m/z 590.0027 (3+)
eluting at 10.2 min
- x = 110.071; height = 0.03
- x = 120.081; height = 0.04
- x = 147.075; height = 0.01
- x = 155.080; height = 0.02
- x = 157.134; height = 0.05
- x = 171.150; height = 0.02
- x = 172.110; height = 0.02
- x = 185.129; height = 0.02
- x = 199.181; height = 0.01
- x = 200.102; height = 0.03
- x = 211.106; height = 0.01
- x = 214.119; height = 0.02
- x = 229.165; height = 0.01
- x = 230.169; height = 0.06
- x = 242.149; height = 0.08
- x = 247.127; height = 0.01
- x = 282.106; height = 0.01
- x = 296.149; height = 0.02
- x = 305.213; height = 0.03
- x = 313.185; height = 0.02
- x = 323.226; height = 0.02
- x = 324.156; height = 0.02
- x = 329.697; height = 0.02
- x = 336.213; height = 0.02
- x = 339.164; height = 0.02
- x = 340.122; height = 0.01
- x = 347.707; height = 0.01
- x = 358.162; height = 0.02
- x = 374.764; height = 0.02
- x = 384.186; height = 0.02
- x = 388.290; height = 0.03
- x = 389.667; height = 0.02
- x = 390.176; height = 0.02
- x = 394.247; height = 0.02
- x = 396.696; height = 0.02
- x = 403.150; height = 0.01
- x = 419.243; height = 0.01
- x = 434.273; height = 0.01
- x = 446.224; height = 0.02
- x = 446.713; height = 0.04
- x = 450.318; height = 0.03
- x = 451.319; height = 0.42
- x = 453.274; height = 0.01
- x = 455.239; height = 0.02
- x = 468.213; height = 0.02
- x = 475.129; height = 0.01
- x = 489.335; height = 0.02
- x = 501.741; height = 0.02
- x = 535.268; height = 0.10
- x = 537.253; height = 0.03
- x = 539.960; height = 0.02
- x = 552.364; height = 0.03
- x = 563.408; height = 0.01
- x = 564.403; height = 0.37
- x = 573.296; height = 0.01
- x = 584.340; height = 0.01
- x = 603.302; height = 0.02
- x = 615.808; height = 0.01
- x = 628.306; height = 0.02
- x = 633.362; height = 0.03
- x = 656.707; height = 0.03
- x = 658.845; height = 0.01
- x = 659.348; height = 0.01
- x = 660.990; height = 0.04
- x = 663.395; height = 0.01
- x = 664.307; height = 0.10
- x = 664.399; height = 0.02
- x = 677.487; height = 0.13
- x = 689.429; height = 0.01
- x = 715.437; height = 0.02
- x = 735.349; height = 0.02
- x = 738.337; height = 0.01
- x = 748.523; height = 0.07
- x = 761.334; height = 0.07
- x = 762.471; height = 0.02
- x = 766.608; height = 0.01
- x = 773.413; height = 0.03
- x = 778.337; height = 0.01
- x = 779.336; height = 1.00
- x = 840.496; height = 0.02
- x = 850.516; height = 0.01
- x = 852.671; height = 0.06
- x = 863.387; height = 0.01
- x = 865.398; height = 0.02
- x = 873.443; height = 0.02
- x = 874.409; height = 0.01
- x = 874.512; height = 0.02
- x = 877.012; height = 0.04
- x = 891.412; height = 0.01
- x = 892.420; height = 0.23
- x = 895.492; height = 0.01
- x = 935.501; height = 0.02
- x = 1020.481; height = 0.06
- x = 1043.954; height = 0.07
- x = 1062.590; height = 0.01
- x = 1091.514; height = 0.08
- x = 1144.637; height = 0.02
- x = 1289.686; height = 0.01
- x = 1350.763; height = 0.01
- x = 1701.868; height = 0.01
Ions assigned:
779.336 b(4)
451.319 y(1)
564.403 y(2)
892.420 b(5)
677.487 y(3)
535.268 b(2)
664.307 b(3)
1091.514 b(7)
242.149 internal-LQ
748.523 y(4)
1020.481 b(6)
157.134 internal-AL-CO
305.213 tag ion
200.102 internal-QA
358.162 internal-EDL
374.764 y(4) 2+
313.185 internal-LQA
185.129 internal-AL
874.409 b(5)-H2O
Peptide: [TMTpro]-DDEDLQALLK[TMTpro]
Match confidence: near certain
Alternatives: none found
Modifications: a TMTpro tag on the N-terminus and a TMTpro tag on K10; Elemental formula: C65[13C]14H132N14[15N]4O26; Monoisotopic mass: 1766.9911 Da; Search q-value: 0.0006; Protein's organism: Homo sapiens; Specificity: one end was not made by the enzyme

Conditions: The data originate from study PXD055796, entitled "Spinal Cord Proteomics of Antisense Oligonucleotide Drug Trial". Organism: Homo sapiens. Sample details: run type: fraction series; material: spinal cord tissue; extract: high-pH reversed-phase peptide fraction; fraction: 56. Proteins were proteolysed with trypsin. Run on Orbitrap Astral, fragmented with HCD.